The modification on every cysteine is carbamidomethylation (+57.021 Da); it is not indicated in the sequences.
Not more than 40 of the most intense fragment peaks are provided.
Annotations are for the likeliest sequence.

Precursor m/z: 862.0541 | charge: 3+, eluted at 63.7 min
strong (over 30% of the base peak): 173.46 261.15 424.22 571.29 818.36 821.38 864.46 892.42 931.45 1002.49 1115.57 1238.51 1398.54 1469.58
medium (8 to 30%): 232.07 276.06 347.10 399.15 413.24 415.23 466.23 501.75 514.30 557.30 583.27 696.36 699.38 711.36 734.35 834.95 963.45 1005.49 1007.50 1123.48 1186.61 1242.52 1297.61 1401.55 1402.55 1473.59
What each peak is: 261.15 [y2], 424.22 [y3], 571.29 [y4], 734.35 [y5], 821.38 [y6], 892.42 [y7], 963.45 [y8], 1123.48 [y9], 1238.51 [y10], 1398.54 [y11], 1469.58 [y12], 818.36 [b8], 931.45 [b9], 466.23 [b9(2+)], 1002.49 [b10], 501.75 [b10(2+)], 1115.57 [b11], 1186.61 [b12], 232.07 [internal AC], 276.06 [internal CD], 347.10 [internal ACD], 399.15 [internal PGED], 413.24 [internal DIAI], 583.27 [internal PGEDIA]
Rank 1: AGYKPGEDIAIACDCAASYFYNK 0.99
Modified residues: only the fixed ones
Mass error: -0.2 ppm
Explained intensity: 70%
Observed mass: 2583.140 Da
Order not shown by the fragments: A1-D8, N22-K23

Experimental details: Cecal microbial cells incubated anaerobically at 37 °C in 10-fold diluted Gifu medium with 4 g/l inulin or U-13C-inulin; proteins trypsin-digested; label-free DDA LC-MS/MS on Orbitrap Fusion. Enzyme: trypsin. The instrument in this experiment was Orbitrap Fusion; ions were fragmented by HCD.